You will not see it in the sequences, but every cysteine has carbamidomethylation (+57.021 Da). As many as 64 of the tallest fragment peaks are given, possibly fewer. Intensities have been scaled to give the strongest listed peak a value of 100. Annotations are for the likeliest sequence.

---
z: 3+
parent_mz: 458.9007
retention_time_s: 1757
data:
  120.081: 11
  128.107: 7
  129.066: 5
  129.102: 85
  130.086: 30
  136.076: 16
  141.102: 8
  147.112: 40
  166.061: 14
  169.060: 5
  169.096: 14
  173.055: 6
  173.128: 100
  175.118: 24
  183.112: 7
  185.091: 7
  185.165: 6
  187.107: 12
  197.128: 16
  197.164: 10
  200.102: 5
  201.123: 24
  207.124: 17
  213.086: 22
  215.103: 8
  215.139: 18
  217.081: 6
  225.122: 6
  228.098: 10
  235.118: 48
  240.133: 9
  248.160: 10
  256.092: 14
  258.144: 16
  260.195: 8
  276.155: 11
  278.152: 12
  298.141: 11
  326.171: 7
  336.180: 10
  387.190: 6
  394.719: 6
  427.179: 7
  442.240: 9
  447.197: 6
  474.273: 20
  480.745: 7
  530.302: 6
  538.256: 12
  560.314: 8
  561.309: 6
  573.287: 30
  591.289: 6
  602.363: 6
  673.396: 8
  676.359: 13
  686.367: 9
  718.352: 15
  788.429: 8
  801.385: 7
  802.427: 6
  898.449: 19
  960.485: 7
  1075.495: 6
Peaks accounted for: [(147.112, "y1+"), (278.152, "y2+"), (474.273, "y4+"), (602.363, "y5+"), (788.429, "y7+"), (394.719, "y7++"), (960.485, "y9+"), (480.745, "y9++"), (1075.495, "y10+"), (538.256, "y10++"), (201.123, "b2+"), (129.102, "y1-H2O+"), (130.086, "y1-NH3+"), (183.112, "b2-H2O+"), (173.128, "a2+")]
Rank 1: SLVDGN(deam)GEKPVMK - confident
Modified residues: deamidation on N6 | Chemical formula: C58H99N15O21S | Error: -4.2 ppm | Intensity explained: 40% | Cleavages seen: 8 of 12 | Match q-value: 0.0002 | Source protein: Lymphocyte-specific helicase (Hells, Q60848) | Residues: 98-110 | Measured neutral mass: 1373.680 Da | Order not fixed by the main ion series: S1-L2, G5-N6, G7-E8, P10-V11

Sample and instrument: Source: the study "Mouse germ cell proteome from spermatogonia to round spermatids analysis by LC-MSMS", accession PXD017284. The sample derives from Mus musculus. Sample details: material: male germ cells; fraction: fraction 1. Digestion was done with trypsin. Spectra were recorded on Q Exactive HF using HCD fragmentation.